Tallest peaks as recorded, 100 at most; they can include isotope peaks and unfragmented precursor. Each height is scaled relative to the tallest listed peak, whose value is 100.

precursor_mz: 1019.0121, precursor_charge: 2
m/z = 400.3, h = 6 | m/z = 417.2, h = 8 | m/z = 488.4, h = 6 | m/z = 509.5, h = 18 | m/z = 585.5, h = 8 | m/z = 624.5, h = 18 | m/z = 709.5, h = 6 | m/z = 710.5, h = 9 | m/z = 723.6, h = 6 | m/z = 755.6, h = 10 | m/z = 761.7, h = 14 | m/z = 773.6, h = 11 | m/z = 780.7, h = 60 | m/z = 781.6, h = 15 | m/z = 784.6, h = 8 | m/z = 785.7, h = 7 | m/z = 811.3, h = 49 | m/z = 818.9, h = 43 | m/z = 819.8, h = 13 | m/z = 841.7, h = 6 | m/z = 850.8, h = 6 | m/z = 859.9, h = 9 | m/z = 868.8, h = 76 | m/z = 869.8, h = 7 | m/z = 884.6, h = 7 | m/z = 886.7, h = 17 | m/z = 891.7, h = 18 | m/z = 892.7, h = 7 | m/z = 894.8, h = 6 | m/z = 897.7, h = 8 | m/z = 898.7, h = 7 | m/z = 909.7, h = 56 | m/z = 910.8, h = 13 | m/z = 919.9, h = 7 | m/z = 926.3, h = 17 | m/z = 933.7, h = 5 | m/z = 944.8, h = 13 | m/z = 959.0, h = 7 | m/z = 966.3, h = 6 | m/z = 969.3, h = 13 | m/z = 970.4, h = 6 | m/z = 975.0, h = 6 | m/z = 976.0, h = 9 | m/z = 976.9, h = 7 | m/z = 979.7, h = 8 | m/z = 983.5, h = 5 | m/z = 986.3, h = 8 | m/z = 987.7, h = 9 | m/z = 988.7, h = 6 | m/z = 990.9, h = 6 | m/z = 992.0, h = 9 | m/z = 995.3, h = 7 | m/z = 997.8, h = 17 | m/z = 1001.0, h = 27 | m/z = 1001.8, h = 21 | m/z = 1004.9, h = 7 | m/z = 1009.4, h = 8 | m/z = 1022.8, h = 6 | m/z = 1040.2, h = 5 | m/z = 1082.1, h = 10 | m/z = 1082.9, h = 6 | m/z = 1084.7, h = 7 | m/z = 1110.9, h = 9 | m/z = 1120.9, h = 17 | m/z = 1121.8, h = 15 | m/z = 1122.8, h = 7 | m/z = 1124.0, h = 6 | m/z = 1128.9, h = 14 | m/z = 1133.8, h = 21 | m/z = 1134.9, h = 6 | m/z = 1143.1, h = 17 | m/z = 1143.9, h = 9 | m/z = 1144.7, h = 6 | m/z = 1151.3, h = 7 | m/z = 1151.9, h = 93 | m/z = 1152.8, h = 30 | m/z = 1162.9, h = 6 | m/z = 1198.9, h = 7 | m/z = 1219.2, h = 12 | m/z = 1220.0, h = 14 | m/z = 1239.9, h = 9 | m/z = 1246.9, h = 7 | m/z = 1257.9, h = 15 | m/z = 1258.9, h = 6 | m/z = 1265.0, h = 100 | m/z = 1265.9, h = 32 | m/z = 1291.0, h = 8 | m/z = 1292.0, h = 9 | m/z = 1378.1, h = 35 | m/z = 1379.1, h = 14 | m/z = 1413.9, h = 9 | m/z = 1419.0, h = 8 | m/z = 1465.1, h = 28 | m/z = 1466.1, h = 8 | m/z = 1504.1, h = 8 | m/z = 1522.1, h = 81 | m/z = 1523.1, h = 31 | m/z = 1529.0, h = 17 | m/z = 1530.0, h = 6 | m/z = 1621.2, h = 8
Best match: WDDVGSLLEIEGVDSFKK
Confidence: very strong
Modified residues: none
Chemical formula: C92H141N21O31
Error: -0.3 ppm
Intensity explained: 66%
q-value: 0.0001
Neutral mass: 2036.010 Da
Order not shown by the fragments: S15-K18
Fragment ions: {"509.5": "y4", "624.5": "y5", "723.6": "y6", "780.7": "y7", "909.7": "y8", "1022.8": "y9", "1151.9": "y10", "1265.0": "y11", "1378.1": "y12", "1465.1": "y13", "1522.1": "y14", "761.7": "y14^2+", "1621.2": "y15", "811.3": "y15^2+", "868.8": "y16^2+", "926.3": "y17^2+", "417.2": "b3", "773.6": "b7", "886.7": "b8", "1128.9": "b10", "1257.9": "b11", "1413.9": "b13", "1529.0": "b14", "891.7": "y8-18", "1004.9": "y9-18", "1133.8": "y10-18", "1246.9": "y11-18", "1504.1": "y14-18", "859.9": "y16-18^2+", "755.6": "b7-18", "997.8": "b9-18", "1110.9": "b10-18", "1239.9": "b11-18", "488.4": "a4", "781.6": "y7 isotope", "910.8": "y8 isotope", "1152.8": "y10 isotope", "1258.9": "b11 isotope", "1265.9": "y11 isotope", "1379.1": "y12 isotope", "1466.1": "y13 isotope", "1523.1": "y14 isotope", "1530.0": "b14 isotope"}

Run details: Origin (species): Selaginella moellendorffii. Experimental condition: run type: fraction series; material: green tissue; extract: native protein extract, size exclusion chromatography; fraction: SEC fraction 26. Protease: trypsin. Spectra were acquired on Orbitrap Fusion Lumos. The fragment scans are low resolution (about ±0.5 m/z).